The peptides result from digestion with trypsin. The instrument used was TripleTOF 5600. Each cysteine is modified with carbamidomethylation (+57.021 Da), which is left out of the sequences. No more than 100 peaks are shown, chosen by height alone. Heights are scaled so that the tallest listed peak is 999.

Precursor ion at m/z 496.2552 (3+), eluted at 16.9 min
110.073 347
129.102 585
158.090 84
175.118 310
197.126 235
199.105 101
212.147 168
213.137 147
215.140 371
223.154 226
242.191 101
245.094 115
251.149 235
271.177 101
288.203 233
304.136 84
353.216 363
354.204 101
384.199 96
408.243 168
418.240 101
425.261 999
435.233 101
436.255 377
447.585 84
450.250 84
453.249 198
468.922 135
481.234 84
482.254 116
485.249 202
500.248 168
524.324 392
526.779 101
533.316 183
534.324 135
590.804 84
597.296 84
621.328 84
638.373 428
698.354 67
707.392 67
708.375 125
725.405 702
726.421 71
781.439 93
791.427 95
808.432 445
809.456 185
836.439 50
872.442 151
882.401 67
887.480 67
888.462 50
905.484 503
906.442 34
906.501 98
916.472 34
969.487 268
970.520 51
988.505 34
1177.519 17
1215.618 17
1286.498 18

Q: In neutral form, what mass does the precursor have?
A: The expression (m/z − 1.00728) × 3 evaluates to 1485.744 Da.

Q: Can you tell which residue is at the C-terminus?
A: R, arginine.

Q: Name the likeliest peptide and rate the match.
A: ELKM(ox)PM(ox)SNVHLR 0.99

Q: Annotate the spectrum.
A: [(110.073, "imm. H"), (158.090, "y1-17"), (175.118, "y1"), (213.137, "y3(2+)"), (215.140, "a2"), (223.154, "HL-28 internal"), (245.094, "M(ox)P internal"), (251.149, "HL internal"), (271.177, "y2-17"), (288.203, "y2"), (353.216, "b3-18"), (354.204, "b3-17"), (425.261, "y3"), (453.249, "y8-64(2+)"), (485.249, "y8(2+)"), (500.248, "b4-18"), (524.324, "y4"), (597.296, "b5-18"), (638.373, "y5"), (698.354, "b6-64"), (707.392, "y6-18"), (708.375, "y6-17"), (725.405, "y6"), (872.442, "y7"), (969.487, "y8")]

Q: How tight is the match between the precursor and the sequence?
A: Error in ppm: +0.4 (calculated m/z 496.2550).

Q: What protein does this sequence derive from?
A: Aldehyde oxidase 1 (AOX1, P80456), residues 1058 to 1069.